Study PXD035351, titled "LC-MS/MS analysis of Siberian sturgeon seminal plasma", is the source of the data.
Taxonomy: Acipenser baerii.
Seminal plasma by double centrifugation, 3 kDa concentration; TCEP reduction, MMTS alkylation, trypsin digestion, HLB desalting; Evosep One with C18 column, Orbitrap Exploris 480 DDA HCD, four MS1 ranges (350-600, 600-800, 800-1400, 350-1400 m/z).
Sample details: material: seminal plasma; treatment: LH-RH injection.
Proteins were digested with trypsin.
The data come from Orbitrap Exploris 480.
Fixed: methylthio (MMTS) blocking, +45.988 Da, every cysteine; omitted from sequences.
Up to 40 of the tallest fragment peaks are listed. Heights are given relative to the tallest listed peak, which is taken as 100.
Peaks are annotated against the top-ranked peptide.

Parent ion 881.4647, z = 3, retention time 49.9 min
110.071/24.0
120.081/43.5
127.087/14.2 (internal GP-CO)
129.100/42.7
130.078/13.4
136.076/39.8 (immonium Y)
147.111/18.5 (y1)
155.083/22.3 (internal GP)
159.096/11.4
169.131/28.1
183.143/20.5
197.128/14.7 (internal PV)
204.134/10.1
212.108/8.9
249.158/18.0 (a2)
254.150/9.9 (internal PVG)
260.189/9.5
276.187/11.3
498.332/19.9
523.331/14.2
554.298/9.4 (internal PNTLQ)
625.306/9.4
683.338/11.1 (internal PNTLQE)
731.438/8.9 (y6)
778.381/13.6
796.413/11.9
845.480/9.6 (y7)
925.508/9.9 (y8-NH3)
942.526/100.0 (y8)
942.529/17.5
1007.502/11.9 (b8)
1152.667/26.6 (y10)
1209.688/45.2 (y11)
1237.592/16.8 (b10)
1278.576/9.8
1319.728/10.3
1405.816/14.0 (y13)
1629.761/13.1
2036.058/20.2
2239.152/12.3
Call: LYM(ox)NNNKLTEPVGPLPNTLQELK [high, 90%]
Mods: oxidation on M3
Formula: C117H192N30O37S
Monoisotopic mass: 2641.3785 Da
Error: -2.4 ppm
Intensity explained: 52%
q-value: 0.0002
Order not shown by the fragments: L1-L8, T9-E10, P11-V12, P14-L15, T18-L22